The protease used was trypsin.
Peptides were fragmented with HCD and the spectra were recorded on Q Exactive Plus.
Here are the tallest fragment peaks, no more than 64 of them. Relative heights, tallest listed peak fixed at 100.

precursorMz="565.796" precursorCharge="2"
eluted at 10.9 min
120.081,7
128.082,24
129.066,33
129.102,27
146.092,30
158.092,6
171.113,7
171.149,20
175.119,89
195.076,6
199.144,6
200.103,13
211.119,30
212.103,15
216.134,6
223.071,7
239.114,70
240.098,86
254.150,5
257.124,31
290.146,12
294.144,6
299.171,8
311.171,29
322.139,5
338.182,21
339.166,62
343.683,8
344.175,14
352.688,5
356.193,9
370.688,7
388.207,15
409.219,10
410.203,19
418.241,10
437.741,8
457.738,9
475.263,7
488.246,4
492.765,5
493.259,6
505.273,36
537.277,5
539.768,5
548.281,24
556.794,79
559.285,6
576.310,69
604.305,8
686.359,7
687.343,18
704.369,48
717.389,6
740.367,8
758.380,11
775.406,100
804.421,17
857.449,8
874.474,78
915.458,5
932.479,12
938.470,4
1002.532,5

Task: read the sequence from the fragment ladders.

Precursor at m/z 565.796 and 2+, hence neutral mass 1129.577 Da.

The y ladder begins at 19.018 (water plus a proton) and is read from the C-terminus:
y1 175.119: +156.101 = R
y2 290.146: +115.027 = D
y3 418.241: +128.095 = K
y4 505.273: +87.032 = S
y5 576.310: +71.037 = A
y6 704.369: +128.059 = Q
y7 775.406: +71.037 = A
y8 874.474: +99.068 = V
y9 1002.532: +128.058 = Q
Spacing between the final y ion and MH+: 128.05 = Q

Starting from a proton (1.007), the b series reads from the N-terminus:
b2 257.124: +256.117 = a gap consistent with Q + Q
b3 356.193: +99.069 = V

QQVAQASKDR, calculated mass 1129.584 Da, is the peptide that was matched.

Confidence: 90%
Explained peaks:
y1-NH3+ 158.092
int. VA 171.113
y1+ 175.119
int. AQ 200.103
int. SK 216.134
b2-H2O+ 239.114
b2-NH3+ 240.098
b2+ 257.124
y2+ 290.146
int. QVA 299.171
b3-H2O+ 338.182
b3-NH3+ 339.166
y6-H2O++ 343.683
y6-NH3++ 344.175
y6++ 352.688
b3+ 356.193
y7++ 388.207
b4-H2O+ 409.219
b4-NH3+ 410.203
y3+ 418.241
y8++ 437.741
y4-NH3+ 488.246
y9-H2O++ 492.765
y9-NH3++ 493.259
y4+ 505.273
b5-H2O+ 537.277
precursor-H2O++ 556.794
y5-NH3+ 559.285
y5+ 576.310
y6-H2O+ 686.359
y6-NH3+ 687.343
y6+ 704.369
y7-NH3+ 758.380
y7+ 775.406
y8-NH3+ 857.449
y8+ 874.474
b9-H2O+ 938.470
y9+ 1002.532